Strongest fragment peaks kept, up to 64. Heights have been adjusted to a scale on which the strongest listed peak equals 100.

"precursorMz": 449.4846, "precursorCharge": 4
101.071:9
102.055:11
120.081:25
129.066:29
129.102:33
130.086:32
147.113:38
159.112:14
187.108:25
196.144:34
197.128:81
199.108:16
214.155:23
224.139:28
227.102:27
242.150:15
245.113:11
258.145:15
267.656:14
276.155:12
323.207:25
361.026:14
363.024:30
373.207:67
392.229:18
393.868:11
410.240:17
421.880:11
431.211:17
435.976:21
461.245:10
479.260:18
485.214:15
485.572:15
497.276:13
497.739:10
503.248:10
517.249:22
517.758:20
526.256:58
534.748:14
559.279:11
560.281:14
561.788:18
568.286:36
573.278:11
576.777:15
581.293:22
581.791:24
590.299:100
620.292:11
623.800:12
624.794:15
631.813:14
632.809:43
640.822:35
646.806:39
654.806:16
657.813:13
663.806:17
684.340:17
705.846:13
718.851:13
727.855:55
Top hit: QIVSSTGALALTEIPEK + a calcium ion in place of two protons (+37.947 Da) (site open) 90%
Protein: Dihydrolipoyl dehydrogenase (AXG93_2015s1160, A0A176W2X0)
Species: Marchantia polymorpha
Annotation: a1 (101.071) | imm(E) (102.055) | internal GA (129.066) | y1-H2O (129.102) | y1-NH3 (130.086) | y1 (147.113) | y3++ (187.108) | internal PE-CO (199.108) | a2 (214.155) | b2-H2O (224.139) | internal PE (227.102) | b2 (242.150) | y2-H2O (258.145) | y2 (276.155) | b3-H2O (323.207) | y3 (373.207) | b4-H2O (410.240) | b5-H2O (497.276) | y9-NH3++ (517.758) | y10++ (561.788) | y11-H2O++ (581.293) | y11-NH3++ (581.791) | y11++ (590.299) | y12-H2O++ (631.813) | y12++ (640.822) | y13++ (684.340) | y14-H2O++ (718.851) | y14++ (727.855)

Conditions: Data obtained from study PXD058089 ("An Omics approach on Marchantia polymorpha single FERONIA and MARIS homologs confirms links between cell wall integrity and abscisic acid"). Sampled organism(s): Marchantia polymorpha. Proteins were proteolysed with trypsin. Measured on Q Exactive Plus (HCD).